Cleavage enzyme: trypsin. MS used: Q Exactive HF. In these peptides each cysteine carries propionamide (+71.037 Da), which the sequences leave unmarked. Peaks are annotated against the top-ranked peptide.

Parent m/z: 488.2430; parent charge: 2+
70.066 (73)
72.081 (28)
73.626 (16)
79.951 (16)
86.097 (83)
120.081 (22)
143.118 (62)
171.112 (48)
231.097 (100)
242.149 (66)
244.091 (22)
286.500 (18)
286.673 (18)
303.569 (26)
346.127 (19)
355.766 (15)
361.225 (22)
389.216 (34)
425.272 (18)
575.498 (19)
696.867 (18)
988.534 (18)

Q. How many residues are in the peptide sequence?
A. 9 amino acid residues.

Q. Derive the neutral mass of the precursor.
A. Mass (neutral) 974.471 Da, computed as (m/z − 1.00728) × 2.

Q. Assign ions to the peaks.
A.
y2 231.097
y3 346.127
b2 171.112
b3 242.149
b4 389.216
a2 143.118
a4 361.225
internal QD 244.091
P immonium 70.066
L/I immonium 86.097
F immonium 120.081

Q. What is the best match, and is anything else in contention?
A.
* GLAFIQDPD (prob. 0.99)

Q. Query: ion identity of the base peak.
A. Ion y2 is the peak at m/z 231.097: the last 2 residues (PD), charge 1+.

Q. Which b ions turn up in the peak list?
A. b2, b3 and b4.